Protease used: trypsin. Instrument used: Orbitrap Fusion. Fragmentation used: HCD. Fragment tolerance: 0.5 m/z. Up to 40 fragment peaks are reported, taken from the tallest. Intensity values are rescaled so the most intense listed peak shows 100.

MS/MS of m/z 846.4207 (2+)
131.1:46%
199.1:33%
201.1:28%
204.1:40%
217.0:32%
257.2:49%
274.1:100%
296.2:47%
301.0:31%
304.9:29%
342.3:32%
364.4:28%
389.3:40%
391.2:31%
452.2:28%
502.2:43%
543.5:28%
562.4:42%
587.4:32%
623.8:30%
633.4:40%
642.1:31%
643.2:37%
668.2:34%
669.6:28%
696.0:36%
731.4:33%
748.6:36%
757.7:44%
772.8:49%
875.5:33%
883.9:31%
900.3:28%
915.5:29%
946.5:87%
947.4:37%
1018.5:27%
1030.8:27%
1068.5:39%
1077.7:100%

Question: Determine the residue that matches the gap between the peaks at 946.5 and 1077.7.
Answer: gap=131.2; residue=methionine (M); residue mass=131.0

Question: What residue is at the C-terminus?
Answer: Lysine, i.e. K.

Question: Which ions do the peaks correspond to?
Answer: y2 at 204.1 | b2 at 274.1 | b4 at 502.2 | y5 at 562.4 | y8 at 875.5 | y9 at 946.5 | y9 iso1 at 947.4 | y10 at 1077.7

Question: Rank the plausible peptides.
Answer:
1) LC[+57.0215]LDLMAEALETQGK (98%)

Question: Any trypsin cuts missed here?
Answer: Count: 0.

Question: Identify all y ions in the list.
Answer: y2, y5, y8, y9 and y10.

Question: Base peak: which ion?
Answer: The m/z 274.1 peak is b2, meaning the first 2 residues (LC), charge 1+.